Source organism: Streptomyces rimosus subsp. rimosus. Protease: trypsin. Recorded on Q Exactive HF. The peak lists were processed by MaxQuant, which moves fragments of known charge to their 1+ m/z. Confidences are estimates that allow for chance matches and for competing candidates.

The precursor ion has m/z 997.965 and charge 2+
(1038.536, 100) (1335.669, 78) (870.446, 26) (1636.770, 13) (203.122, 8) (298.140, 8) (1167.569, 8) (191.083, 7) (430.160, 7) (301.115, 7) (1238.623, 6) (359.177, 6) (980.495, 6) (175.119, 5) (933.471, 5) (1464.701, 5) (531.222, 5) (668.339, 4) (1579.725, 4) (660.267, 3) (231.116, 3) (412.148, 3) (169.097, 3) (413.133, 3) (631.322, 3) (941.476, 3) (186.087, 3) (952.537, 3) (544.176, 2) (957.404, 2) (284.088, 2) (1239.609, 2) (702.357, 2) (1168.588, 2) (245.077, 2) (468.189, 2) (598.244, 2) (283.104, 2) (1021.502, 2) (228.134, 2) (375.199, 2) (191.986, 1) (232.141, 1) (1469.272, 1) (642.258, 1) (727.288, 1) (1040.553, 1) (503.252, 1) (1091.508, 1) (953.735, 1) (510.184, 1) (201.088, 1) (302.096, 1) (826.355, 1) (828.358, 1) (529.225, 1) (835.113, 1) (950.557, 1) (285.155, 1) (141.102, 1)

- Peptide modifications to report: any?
  No modification to report.

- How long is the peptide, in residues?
  19 residues.

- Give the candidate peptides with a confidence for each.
  MVQGDEPAEPAPAAQQAER
Chance of being right: 99%

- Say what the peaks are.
  175.12,y1
375.20,y3
503.25,y4
631.32,y5
702.36,y6
870.45,y8
941.48,y9
1038.54,y10
1167.57,y11
1238.62,y12
1335.67,y13
668.34,y13 2+
1464.70,y14
1579.73,y15
1636.77,y16
231.12,b2
359.18,b3
531.22,b5
660.27,b6
828.36,b8
957.40,b9
1021.50,y10-NH3
642.26,b6-H2O
203.12,a2
141.10,internal PA-CO
169.10,internal PA
186.09,internal QG
201.09,internal AE
228.13,internal VQ
245.08,internal DE
285.16,internal VQG
298.14,internal EPA
301.12,internal QGD
430.16,internal QGDE